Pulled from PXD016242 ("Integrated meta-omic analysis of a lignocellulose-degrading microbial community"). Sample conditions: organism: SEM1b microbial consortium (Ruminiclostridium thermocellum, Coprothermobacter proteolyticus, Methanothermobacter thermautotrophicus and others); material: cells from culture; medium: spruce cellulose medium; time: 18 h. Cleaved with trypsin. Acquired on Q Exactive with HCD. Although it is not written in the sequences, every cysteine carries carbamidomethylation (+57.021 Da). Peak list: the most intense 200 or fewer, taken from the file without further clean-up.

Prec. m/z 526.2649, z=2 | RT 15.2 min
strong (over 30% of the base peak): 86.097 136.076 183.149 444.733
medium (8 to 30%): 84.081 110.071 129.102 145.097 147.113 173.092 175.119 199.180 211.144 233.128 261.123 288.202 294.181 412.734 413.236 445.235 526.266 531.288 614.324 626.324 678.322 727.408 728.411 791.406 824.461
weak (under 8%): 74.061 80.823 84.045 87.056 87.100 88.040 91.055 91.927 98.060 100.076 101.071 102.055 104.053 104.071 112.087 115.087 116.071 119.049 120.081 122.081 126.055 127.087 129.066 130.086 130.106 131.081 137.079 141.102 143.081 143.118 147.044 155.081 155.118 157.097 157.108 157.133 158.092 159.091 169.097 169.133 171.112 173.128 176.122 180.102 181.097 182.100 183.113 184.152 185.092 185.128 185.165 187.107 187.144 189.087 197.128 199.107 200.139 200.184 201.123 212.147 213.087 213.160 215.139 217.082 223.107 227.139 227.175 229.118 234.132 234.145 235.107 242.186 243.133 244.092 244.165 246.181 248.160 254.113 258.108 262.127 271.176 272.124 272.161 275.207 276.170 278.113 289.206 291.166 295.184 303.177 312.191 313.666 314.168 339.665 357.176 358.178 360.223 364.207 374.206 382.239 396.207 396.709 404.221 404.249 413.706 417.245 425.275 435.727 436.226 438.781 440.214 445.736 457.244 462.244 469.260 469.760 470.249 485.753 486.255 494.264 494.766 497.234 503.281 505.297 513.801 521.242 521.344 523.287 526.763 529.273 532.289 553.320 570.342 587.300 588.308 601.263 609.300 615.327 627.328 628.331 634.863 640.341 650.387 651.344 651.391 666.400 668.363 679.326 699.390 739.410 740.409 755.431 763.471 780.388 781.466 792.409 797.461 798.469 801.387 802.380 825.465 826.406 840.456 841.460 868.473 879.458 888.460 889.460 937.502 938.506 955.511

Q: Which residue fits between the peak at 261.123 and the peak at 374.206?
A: They sit 113.083 apart, and that matches leucine or isoleucine (L/I) (residue mass 113.084).

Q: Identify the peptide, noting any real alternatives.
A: YPLM[Oxidation]NEIR
Assignment confidence: almost certain

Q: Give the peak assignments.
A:
mz,ion
175.119,y1
288.202,y2
417.245,y3
531.288,y4
678.322,y5
339.665,y5^2
791.406,y6
396.207,y6^2
888.460,y7
444.733,y7^2
261.123,b2
374.206,b3
521.242,b4
157.108,y1-H2O
158.092,y1-NH3
271.176,y2-NH3
614.324,y5-CH4SO
727.408,y6-CH4SO
364.207,y6-CH4SO^2
824.461,y7-CH4SO
412.734,y7-CH4SO^2
435.727,y7-H2O^2
457.244,b4-CH4SO
233.128,a2
494.264,p-CH4SO^2
526.266,p^2
183.149,int. PL-CO
211.144,int. PL
215.139,int. EI-CO
243.133,int. EI
244.092,int. NE
357.176,int. NEI
358.178,int. PLM[Oxidation]
601.263,int. PLM[Oxidation]NE
84.045,Imm-E-H2O
86.097,Imm-L/I
87.056,Imm-N
102.055,Imm-E
104.053,Imm-M
112.087,Imm-R-NH3
136.076,Imm-Y
87.100,Imm-L/I 13C
137.079,Imm-Y 13C
176.122,y1 13C
184.152,int. PL-CO 13C
212.147,int. PL 13C
234.132,a2 13C
262.127,b2 13C
289.206,y2 13C
396.709,y6^2 13C
413.236,y7-CH4SO^2 13C
436.226,y7-H2O^2 13C
445.235,y7^2 13C
445.736,y7^2 13C2
494.766,p-CH4SO^2 13C
526.763,p^2 13C
532.289,y4 13C
615.327,y5-CH4SO 13C
679.326,y5 13C
728.411,y6-CH4SO 13C
792.409,y6 13C
825.465,y7-CH4SO 13C
889.460,y7 13C